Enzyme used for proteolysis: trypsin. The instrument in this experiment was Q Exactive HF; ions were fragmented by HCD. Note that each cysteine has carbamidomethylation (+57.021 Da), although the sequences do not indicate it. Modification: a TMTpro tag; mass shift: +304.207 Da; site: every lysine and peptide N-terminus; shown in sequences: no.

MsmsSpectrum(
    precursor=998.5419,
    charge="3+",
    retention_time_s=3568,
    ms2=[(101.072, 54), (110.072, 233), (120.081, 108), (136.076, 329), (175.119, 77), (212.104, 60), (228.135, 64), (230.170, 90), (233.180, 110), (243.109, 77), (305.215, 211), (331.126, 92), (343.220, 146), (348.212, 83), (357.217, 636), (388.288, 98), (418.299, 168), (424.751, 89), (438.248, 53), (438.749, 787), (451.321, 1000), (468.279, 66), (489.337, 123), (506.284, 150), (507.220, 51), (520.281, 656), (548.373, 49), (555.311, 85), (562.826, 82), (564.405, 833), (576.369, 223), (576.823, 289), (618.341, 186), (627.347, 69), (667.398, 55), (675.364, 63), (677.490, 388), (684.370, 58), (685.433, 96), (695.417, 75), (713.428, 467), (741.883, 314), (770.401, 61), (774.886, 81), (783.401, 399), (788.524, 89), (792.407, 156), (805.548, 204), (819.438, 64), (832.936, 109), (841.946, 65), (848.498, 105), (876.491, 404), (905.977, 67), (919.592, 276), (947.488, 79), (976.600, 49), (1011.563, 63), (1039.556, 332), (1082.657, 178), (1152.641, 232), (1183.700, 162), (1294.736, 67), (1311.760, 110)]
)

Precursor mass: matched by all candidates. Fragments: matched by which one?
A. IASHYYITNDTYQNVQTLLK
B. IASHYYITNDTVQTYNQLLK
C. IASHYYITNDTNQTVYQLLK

B, i.e. IASHYYITNDTVQTYNQLLK. For the b and y ions, the match counts are 18 for A, 25 for B and 19 for C.

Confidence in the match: fairly confident
Matched peaks:
mz,ion
451.321,y1
564.405,y2
677.490,y3
805.548,y4
919.592,y5
1082.657,y6
1183.700,y7
1311.760,y8
418.299,b1
489.337,b2
576.369,b3
713.428,b4
357.217,b4++
876.491,b5
438.749,b5++
1039.556,b6
520.281,b6++
1152.641,b7
576.823,b7++
627.347,b8++
684.370,b9++
741.883,b10++
792.407,b11++
841.946,b12++
905.977,b13++
788.524,y4-NH3
1294.736,y8-NH3
695.417,b4-H2O
348.212,b4-H2O++
618.341,b8-H2O++
675.364,b9-H2O++
783.401,b11-H2O++
832.936,b12-H2O++
947.488,b14-H2O++
548.373,a3
685.433,a4
848.498,a5
1011.563,a6
228.135,int VQ
243.109,int NQ
331.126,int TND
507.220,int QTYN
101.072,immonium Q
110.072,immonium H
136.076,immonium Y
305.215,cleaved tag